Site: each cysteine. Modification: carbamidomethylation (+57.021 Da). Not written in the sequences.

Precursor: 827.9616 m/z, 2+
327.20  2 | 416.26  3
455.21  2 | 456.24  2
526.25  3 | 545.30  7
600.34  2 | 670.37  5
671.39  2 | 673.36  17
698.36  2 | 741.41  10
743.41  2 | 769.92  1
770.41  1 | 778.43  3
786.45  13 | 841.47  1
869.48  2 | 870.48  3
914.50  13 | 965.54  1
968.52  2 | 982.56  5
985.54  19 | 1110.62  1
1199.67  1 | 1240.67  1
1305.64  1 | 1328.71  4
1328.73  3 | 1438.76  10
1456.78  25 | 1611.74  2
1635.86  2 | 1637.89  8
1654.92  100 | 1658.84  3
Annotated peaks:
- p, 1654.92
- y11, 1456.78
- y8, 985.54
- y5, 673.36
- y6, 786.45
- y7, 914.50
- y11-H2O, 1438.76
- b6, 741.41
- y4, 545.30
- b5, 670.37
- b8, 982.56
- y10, 1328.71
- y3, 416.26
- y12^2+, 778.43
- b4, 456.24
- b3, 327.20
- b7, 869.48
- y8-NH3, 968.52
- y9^2+, 600.34
- b9, 1110.62
- a7, 841.47
- y9, 1199.67
- b8-NH3, 965.54
- y12-NH3^2+, 769.92
Candidates:
1. VVQEK(hib)AQLQEQLR | 90%
PTMs: hydroxyisobutyrylation on K5
Elemental formula: C71H123N21O24
Monoisotopic mass: 1653.9050 Da
Bonds covered: 10 of 12
From protein: Nuclear mitotic apparatus protein 1 (Numa1, E9Q7G0)
Location: 687-699

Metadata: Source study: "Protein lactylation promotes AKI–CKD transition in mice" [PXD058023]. Organism(s): Mus musculus. The sample: material: kidney. Protease for the digest: trypsin. Instrument of acquisition: timsTOF Pro. Charge deconvolution was applied to those fragments whose charge was readable.